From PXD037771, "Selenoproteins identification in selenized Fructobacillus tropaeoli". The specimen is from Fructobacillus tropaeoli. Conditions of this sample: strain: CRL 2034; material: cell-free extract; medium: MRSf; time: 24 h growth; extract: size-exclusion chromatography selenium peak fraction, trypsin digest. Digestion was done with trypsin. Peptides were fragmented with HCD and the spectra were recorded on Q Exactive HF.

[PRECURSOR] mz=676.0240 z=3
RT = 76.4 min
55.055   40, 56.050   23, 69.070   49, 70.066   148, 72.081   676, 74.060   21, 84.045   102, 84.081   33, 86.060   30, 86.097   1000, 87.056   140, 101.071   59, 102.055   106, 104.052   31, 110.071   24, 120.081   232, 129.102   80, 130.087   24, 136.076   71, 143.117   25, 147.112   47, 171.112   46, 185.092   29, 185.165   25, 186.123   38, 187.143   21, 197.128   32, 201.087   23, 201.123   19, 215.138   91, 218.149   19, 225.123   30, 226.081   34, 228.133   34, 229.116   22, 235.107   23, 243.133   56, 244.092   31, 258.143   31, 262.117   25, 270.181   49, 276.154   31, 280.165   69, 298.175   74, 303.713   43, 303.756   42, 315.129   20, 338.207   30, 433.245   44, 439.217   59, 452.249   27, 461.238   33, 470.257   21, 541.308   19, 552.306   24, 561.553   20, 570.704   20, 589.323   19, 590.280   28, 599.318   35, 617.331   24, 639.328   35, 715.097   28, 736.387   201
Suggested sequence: ELLNFFAENVIPSLYEK
How sure: 0.99
Alternative assignments: nothing close
Mods: none | Formula: C96H144N20O28 | Calculated monoisotopic mass: 2025.0459 Da | Bonds covered: 9 of 16 | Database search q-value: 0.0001 | Protein match: AcrR family (R53137_KAKDMLNK_00954, A0ABN9YWH5) | Residues: 86-102 | Organism: Fructobacillus tropaeoli | Precursor neutral mass: 2025.050 Da | Residues whose order the peaks leave open: E1-L2, L3-N4, F6-I11
Fragment annotation: imm P = 70.066; imm V = 72.081; y(1)++ = 74.060; imm E-H2O = 84.045; imm K-NH3 = 84.081; imm L/I = 86.097; imm N = 87.056; a(1) = 102.055; imm F = 120.081; y(1)-H2O = 129.102; y(1)-NH3 = 130.087; imm Y = 136.076; y(1) = 147.112; internal-PS = 185.092; internal-AE = 201.087; internal-SL = 201.123; a(2) = 215.138; b(2)-H2O = 225.123; internal-EN-H2O = 226.081; internal-LN = 228.133; b(2) = 243.133; internal-EN = 244.092; y(2)-H2O = 258.143; internal-NF = 262.117; y(2) = 276.154; internal-IPS-H2O = 280.165; internal-IPS = 298.175; internal-AEN = 315.129; b(3)-H2O = 338.207; y(3) = 439.217; b(4)-H2O = 452.249; internal-PSLY = 461.238; b(4) = 470.257; y(4) = 552.306; internal-PSLYE = 590.280; b(5)-H2O = 599.318; b(5) = 617.331; y(5) = 639.328; y(6) = 736.387